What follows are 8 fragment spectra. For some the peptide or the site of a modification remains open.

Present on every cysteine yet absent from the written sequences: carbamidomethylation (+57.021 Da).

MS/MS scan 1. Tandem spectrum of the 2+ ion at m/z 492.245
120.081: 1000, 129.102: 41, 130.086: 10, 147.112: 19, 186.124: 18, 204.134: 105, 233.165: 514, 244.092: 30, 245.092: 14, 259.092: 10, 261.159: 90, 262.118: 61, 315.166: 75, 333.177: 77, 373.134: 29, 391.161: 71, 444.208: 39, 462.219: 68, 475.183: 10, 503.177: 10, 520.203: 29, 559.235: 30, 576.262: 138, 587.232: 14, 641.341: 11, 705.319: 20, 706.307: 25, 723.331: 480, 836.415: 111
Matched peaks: [(147.11, "y1"), (836.42, "y7"), (261.16, "b2"), (723.33, "b6"), (129.10, "y1-H2O"), (130.09, "y1-NH3"), (706.31, "y6-NH3"), (705.32, "b6-H2O"), (233.17, "a2"), (315.17, "SLN internal"), (120.08, "F immonium")]
Best hit: FIM(+15.99)DSLNK
How sure: low
Runners-up: FNIEEFGK, very low
Different peptides fit this precursor.

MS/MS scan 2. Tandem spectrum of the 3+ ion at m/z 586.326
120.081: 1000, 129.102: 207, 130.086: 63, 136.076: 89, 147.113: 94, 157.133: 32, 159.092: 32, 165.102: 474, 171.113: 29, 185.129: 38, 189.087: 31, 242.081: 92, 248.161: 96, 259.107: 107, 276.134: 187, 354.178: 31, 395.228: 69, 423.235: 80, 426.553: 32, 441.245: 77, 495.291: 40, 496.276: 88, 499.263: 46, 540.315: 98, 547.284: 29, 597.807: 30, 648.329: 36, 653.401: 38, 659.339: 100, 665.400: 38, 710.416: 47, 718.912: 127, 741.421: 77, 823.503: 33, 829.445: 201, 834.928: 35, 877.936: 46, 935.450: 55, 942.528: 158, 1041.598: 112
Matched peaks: [(147.11, "y1"), (248.16, "y2"), (395.23, "y3"), (496.28, "y4"), (659.34, "y5"), (829.45, "y7"), (942.53, "y8"), (1041.60, "y9"), (741.42, "y12^2"), (276.13, "b2"), (129.10, "y1-H2O"), (130.09, "y1-NH3"), (259.11, "b2-NH3"), (171.11, "LG internal"), (423.24, "PTK(+114.04)-H2O internal"), (441.25, "PTK(+114.04) internal"), (540.32, "PTK(+114.04)V internal"), (653.40, "PTK(+114.04)VL internal"), (710.42, "PTK(+114.04)VLG internal"), (120.08, "F immonium"), (136.08, "Y immonium")]
Best hit: FQPTK(+114.04)VLGIYTFTK
How sure: high
Stretches of unproven order: F1-Q2, P3-K5, G8-I9

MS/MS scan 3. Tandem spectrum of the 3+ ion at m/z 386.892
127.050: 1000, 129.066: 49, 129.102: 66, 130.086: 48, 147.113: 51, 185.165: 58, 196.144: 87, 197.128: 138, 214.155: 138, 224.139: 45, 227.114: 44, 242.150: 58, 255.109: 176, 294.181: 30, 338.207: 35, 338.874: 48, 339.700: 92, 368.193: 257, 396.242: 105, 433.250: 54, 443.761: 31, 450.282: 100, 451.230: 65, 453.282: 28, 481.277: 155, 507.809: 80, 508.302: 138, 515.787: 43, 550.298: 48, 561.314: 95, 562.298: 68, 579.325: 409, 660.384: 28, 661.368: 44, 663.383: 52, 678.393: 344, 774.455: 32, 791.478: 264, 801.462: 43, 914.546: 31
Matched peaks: [(147.11, "y1"), (294.18, "y2"), (450.28, "y3"), (579.33, "y4"), (338.21, "b3"), (433.25, "b6^2"), (129.10, "y1-H2O"), (130.09, "y1-NH3"), (561.31, "y4-H2O"), (562.30, "y4-NH3"), (197.13, "a2")]
Best hit: (-17.03)-QIIK(+114.04)ERFK
How sure: fairly high
Stretches of unproven order: Q1-I3

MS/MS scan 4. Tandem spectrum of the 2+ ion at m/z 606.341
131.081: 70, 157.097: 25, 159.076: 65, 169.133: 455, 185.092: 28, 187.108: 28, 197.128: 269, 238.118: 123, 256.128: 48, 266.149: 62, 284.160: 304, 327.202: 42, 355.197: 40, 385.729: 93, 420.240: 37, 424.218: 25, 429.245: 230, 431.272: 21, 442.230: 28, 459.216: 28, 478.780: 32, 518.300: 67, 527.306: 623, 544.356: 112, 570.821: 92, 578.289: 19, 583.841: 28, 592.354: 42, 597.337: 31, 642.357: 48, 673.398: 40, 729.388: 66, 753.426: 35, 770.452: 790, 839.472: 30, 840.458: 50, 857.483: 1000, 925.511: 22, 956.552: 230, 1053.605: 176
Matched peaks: none made
Best hit: no peptide assigned

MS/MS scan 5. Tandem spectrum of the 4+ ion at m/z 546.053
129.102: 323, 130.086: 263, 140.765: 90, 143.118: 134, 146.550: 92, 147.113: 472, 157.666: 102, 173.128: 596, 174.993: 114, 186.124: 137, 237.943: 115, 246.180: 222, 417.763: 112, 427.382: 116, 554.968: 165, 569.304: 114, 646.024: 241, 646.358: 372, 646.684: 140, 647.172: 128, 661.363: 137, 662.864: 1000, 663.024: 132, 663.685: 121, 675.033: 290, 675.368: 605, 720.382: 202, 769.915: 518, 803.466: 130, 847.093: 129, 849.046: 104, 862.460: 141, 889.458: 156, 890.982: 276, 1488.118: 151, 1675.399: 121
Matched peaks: [(147.11, "y1"), (246.18, "y2"), (173.13, "y3^2"), (803.47, "y7"), (662.86, "y11^2"), (720.38, "y12^2"), (769.92, "y13^2"), (890.98, "y14^2"), (129.10, "y1-H2O"), (130.09, "y1-NH3")]
Best hit: LSSIK(+114.04)VDTRYTTTQQVVK
How sure: fairly high
Stretches of unproven order: L1-I4, T8-T11, T12-Q15

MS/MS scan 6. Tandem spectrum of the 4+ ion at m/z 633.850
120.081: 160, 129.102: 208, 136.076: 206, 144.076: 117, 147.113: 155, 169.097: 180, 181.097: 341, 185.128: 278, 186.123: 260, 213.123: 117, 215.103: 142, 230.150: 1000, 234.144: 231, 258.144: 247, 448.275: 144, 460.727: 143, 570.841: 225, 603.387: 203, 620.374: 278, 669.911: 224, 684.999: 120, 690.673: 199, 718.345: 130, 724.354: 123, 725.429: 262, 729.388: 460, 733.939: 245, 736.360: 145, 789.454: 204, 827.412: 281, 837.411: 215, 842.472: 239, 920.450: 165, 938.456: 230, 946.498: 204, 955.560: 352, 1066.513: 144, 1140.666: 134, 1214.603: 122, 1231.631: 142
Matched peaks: [(147.11, "y1"), (185.13, "b2"), (1140.67, "b10"), (570.84, "b10^2"), (620.37, "b11^2"), (669.91, "b12^2"), (129.10, "y1-H2O"), (136.08, "Y immonium")]
Best hit: ALVKMQLLKDVVGNDTYRINNK
How sure: low

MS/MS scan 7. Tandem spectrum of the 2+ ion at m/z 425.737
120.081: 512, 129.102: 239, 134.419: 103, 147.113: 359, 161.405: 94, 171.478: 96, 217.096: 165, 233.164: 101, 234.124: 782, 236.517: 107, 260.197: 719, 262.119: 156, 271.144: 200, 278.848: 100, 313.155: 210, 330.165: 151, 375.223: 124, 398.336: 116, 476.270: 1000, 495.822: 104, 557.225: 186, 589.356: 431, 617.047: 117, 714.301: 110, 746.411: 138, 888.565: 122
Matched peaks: [(147.11, "y1"), (260.20, "y2"), (375.22, "y3"), (476.27, "y4"), (589.36, "y5"), (262.12, "b2"), (129.10, "y1-H2O"), (234.12, "a2"), (330.17, "ITD internal"), (120.08, "F immonium")]
Best hit: NFITDLK
How sure: fairly high
Stretches of unproven order: N1-F2

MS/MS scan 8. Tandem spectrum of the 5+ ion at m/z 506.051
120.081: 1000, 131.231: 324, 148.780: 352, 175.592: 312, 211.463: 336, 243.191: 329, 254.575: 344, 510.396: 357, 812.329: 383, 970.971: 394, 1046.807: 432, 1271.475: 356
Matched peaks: none made
Best hit: no confident match

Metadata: The enzyme used for digestion was trypsin. Spectra were acquired by HCD fragmentation; the instrument was Orbitrap Exploris 480.